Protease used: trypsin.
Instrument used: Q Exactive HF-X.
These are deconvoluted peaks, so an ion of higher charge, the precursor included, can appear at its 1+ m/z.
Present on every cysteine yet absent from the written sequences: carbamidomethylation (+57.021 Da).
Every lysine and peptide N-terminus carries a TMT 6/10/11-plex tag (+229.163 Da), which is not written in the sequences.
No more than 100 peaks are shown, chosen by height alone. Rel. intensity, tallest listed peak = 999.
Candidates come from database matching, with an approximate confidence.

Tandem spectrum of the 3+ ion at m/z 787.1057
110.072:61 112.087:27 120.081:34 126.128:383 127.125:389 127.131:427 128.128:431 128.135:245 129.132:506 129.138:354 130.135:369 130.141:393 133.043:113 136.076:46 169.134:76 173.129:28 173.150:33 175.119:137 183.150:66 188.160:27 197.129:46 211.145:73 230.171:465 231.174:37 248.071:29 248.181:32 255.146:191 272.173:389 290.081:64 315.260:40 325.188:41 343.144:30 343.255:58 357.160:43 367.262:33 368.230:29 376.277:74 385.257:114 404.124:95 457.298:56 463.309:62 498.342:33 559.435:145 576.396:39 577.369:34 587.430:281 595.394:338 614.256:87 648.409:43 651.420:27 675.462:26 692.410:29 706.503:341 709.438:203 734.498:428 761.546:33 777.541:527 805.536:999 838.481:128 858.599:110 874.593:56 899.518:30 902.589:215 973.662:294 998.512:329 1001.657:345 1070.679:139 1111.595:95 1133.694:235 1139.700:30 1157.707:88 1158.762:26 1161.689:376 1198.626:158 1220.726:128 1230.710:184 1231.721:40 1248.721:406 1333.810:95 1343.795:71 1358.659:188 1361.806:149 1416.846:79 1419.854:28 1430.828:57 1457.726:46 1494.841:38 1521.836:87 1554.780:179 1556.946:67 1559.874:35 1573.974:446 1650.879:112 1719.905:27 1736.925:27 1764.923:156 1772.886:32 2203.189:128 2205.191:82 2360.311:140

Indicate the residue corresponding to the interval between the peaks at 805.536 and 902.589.
gap=97.053; residue=proline (P); residue mass=97.053

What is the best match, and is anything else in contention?
KFAPVCSICENPIIPR
Conf.: 0.99

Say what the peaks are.
112.087 immonium R-NH3, 120.081 immonium F, 126.128 reporter ion, 127.125 reporter ion, 127.131 reporter ion, 128.128 reporter ion, 128.135 reporter ion, 129.132 reporter ion, 129.138 reporter ion, 130.135 reporter ion, 130.141 reporter ion, 133.043 immonium C(cam), 169.134 internal-PV-CO, 175.119 y1, 183.150 internal-PI-CO, 197.129 internal-PV, 211.145 internal-PI, 230.171 whole tag, 231.174 whole tag iso1, 248.071 internal-CS, 255.146 y2-NH3, 272.173 y2, 290.081 internal-CE, 325.188 internal-NPI, 357.160 internal-PVC, 368.230 y3-NH3, 385.257 y3, 404.124 internal-CEN, 498.342 y4, 559.435 a1, 587.430 b1, 595.394 y5, 692.410 y6-NH3, 706.503 a2, 709.438 y6, 734.498 b2, 777.541 a3, 805.536 b3, 838.481 y7, 874.593 a4, 902.589 b4, 973.662 a5, 998.512 y8, 1001.657 b5, 1111.595 y9, 1133.694 a6, 1161.689 b6, 1198.626 y10, 1220.726 a7, 1230.710 b7-H2O, 1231.721 b7-H2O iso1, 1248.721 b7, 1333.810 a8, 1343.795 b8-H2O, 1358.659 y11, 1361.806 b8, 1457.726 y12, 1521.836 b9, 1554.780 y13, 1650.879 b10, 1736.925 a11, 1764.923 b11, 1772.886 y15

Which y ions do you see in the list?
y1, y2, y3, y4, y5, y6, y7, y8, y9, y10, y11, y12, y13 and y15.

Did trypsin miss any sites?
The chain stayed uncut after K1, which makes 1.

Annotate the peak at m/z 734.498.
The identity of the m/z 734.498 peak is b2: the first 2 residues (KF), charge 1+.

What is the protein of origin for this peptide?
Filamin-binding LIM protein 1 (FBLIM1, Q8WUP2), residues 298 to 313.